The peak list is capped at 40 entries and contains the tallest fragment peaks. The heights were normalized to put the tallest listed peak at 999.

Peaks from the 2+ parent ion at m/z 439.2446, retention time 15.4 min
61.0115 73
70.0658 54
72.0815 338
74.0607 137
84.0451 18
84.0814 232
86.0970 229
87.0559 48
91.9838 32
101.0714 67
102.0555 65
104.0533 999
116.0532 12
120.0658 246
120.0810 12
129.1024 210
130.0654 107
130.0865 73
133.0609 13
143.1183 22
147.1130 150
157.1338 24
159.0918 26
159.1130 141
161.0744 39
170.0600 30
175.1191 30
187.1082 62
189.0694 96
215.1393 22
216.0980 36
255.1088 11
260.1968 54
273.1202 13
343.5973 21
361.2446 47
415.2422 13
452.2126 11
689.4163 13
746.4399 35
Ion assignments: 147.1130 y1+ +K | 260.1968 y2+ +L | 361.2446 y3+ +T | 689.4163 y6+ +SQL | 746.4399 y7+ +G | 189.0694 b2+ +MG | 129.1024 y1-H2O+ | 130.0865 y1-NH3+ | 161.0744 a2+ | 215.1393 LT internal | 216.0980 SQ internal | 255.1088 GSQ-H2O internal | 273.1202 GSQ internal | 74.0607 imm. T | 84.0451 imm. Q-NH3 | 84.0814 imm. K-NH3 | 86.0970 imm. L/I | 101.0714 imm. Q | 104.0533 imm. M
Proposed peptides:
#1 MGSQLTLK 0.99
Mods: none
Calculated monoisotopic mass: 876.4739 Da
Intensity explained: 64%
Bond coverage: 5 of 7
Species: Vibrio anguillarum
Order not fixed by the main ion series: S3-L5

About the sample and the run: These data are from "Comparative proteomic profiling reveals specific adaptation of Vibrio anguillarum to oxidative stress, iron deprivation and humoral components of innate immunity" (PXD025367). The sample was sourced from Vibrio anguillarum. Cultures in LB with 2% salt (LBs20) at 25°C harvested at several OD600 values or grown in M9va with salmon serum; pellet and secretome separated, bead homogenization, TCA precipitation, trypsin digestion, nanoLC-MS/MS on Ultimate 3000 with Q Exactive. Cleaved with trypsin. Run on Q Exactive, fragmented with HCD.